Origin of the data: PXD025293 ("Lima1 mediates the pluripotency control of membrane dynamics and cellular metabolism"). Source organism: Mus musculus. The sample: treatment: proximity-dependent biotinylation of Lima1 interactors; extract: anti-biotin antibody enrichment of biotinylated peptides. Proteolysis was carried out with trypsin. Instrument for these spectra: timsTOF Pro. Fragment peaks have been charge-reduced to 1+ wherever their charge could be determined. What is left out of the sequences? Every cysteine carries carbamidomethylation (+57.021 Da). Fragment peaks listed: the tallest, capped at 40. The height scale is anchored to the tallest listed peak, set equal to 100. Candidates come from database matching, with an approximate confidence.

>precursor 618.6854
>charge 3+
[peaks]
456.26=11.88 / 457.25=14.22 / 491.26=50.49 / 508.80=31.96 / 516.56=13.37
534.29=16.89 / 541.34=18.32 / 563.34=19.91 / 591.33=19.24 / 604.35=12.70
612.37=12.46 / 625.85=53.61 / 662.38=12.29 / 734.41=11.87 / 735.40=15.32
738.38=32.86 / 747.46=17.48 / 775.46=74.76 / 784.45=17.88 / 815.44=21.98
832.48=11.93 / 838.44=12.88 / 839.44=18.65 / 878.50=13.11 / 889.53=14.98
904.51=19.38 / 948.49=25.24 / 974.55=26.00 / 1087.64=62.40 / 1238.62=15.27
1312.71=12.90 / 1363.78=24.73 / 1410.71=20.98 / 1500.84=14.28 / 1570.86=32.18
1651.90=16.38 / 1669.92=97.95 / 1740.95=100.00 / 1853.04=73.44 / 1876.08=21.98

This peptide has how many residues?
16 residues.

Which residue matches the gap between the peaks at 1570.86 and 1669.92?
Gap 99.06: valine (V), residue mass 99.07.

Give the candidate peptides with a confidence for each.
LAVTRPHLQAYLCLAK, 0.99

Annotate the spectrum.
y(4): 491.26
y(5): 604.35
y(7): 838.44
y(12)++: 735.40
y(13): 1570.86
y(14): 1669.92
y(15): 1740.95
b(5): 541.34
b(7): 775.46
b(9)++: 508.80
b(10): 1087.64
b(11)++: 625.85
b(12): 1363.78
y(14)-H2O: 1651.90
a(7): 747.46

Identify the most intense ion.
The ion observed at m/z 1740.95 is y(15). It represents the last 15 residues (AVTRPHLQAYLCLAK), charge 1+.